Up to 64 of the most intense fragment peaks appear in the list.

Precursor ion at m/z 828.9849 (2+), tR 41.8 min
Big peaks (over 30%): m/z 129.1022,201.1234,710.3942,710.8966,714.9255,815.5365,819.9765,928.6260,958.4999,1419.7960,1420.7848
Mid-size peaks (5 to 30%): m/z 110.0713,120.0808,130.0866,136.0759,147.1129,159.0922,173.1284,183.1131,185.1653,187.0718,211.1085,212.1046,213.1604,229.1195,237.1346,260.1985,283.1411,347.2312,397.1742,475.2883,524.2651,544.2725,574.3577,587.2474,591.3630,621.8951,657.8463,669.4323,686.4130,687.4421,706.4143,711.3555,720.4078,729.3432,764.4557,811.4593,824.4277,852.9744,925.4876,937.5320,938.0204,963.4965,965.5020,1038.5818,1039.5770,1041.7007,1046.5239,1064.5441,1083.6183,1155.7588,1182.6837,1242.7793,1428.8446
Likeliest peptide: EVGESNLIKLVQSLK (99%)
Theoretical neutral mass: 1655.9458 Da | Intensity explained: 59% | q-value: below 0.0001 | From protein: OmpA/MotB domain protein (Celly_3258, F0RF59) | Species: Cellulophaga lytica | Observed mass: 1655.955 Da
Fragment annotation: 129.1022 y1-H2O, 130.0866 y1-NH3, 147.1129 y1, 185.1653 internal LV-CO, 187.0718 internal GE, 201.1234 a2, 211.1085 b2-H2O, 213.1604 internal LV, 229.1195 b2, 260.1985 y2, 347.2312 y3, 397.1742 b4-H2O, 475.2883 y4, 574.3577 y5, 621.8951 y11^2, 669.4323 y6-H2O, 686.4130 y12^2, 687.4421 y6, 706.4143 y13-NH3^2, 714.9255 y13^2, 729.3432 b7, 764.4557 y14^2, 815.5365 y7, 819.9765 parent-H2O^2, 824.4277 b8-H2O, 928.6260 y8, 1041.7007 y9, 1083.6183 b10, 1155.7588 y10, 1182.6837 b11, 1242.7793 y11, 1428.8446 y13
Probable co-eluting peptide: HVAGLIEDGATLQMGIGNIPNAVLSNLGNHKR (4+, m/z 828.19): 237.1346 b2, 591.3630 b6, 720.4078 b7, 963.4965 b10, 1038.5818 y9, 1064.5441 b11

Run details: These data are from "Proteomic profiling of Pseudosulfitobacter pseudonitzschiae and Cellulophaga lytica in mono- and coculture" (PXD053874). Species listed for the study: Cellulophaga lytica and Pseudosulfitobacter pseudonitzschiae. Experimental condition: material: cells from agar colonies; medium: RMAR agar (1.2% agar). The proteins underwent trypsin digestion. Precursors were fragmented using HCD; instrument: Orbitrap Exploris 480.